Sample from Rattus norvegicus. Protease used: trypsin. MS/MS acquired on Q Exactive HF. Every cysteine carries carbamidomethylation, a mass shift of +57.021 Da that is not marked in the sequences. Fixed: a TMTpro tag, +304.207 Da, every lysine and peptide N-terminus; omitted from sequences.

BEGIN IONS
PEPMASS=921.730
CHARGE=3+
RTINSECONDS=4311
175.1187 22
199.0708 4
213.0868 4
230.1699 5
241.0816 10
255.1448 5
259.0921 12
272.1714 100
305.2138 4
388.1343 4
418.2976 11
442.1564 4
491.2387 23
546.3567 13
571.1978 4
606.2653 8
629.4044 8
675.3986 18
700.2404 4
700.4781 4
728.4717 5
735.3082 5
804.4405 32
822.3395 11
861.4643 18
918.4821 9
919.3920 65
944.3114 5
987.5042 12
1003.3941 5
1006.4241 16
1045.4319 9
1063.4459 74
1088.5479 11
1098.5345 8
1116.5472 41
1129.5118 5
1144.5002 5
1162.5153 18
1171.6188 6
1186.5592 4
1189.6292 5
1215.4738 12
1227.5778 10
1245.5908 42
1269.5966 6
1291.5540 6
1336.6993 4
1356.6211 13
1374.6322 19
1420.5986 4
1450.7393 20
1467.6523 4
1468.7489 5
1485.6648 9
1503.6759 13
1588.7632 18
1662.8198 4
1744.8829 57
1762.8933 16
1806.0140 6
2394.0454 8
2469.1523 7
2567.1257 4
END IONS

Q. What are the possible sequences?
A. LQEEGGS[Phospho]EEEEVGSPSEDGMQR
ID confidence: secure, 99%

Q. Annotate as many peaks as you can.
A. 175.12: y1 | 241.08: internal EE-H2O | 259.09: internal EE | 305.21: whole tag | 388.13: internal EEE | 418.30: b1 | 491.24: y4 | 546.36: b2 | 606.27: y5 | 675.40: b3 | 735.31: y6 | 804.44: b4 | 822.34: y7 | 861.46: b5 | 918.48: b6 | 919.39: y8 | 987.50: b7-H3PO4 | 1006.42: y9 | 1045.43: y10-H2O | 1063.45: y10 | 1116.55: b8-H3PO4 | 1144.50: y11-H2O | 1162.52: y11 | 1245.59: b9-H3PO4 | 1291.55: y12 | 1374.63: b10-H3PO4 | 1420.60: y13 | 1503.68: b11-H3PO4